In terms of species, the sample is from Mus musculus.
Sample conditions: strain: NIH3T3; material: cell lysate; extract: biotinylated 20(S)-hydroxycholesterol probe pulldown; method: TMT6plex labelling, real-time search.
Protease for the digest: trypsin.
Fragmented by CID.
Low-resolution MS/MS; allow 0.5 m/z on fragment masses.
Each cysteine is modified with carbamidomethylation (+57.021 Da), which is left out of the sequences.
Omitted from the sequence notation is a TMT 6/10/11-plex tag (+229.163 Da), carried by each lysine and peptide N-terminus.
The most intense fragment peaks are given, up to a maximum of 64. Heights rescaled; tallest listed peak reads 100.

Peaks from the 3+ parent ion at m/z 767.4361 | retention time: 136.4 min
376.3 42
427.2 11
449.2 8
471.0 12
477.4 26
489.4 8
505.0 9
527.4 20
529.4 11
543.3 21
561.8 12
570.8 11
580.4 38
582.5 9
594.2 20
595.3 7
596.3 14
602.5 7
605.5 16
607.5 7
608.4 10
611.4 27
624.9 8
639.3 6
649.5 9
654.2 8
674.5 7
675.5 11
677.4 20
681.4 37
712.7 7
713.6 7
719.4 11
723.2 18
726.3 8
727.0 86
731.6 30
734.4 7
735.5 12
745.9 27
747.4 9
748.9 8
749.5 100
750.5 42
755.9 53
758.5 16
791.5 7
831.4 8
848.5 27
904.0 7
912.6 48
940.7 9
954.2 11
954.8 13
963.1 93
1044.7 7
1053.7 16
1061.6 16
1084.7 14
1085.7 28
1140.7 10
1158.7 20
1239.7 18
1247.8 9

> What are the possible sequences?
- ALNALNNLSVNVENQTK: very high, 99%

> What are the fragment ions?
376.3,y1
477.4,y2
605.5,y3
719.4,y4
848.5,y5
1061.6,y7
1247.8,y9
940.7,b7
1053.7,b8
527.4,b8++
1140.7,b9
570.8,b9++
1239.7,b10
677.4,b11++
727.0,b12++
791.5,b13++
912.6,b15++
963.1,b16++
1044.7,y7-NH3
561.8,b9-H2O++
611.4,b10-H2O++
954.2,b16-H2O++

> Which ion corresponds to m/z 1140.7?
It is b9 at m/z 1140.7: the first 9 residues (ALNALNNLS), charge 1+.

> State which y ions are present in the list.
y1, y2, y3, y4, y5, y7 and y9.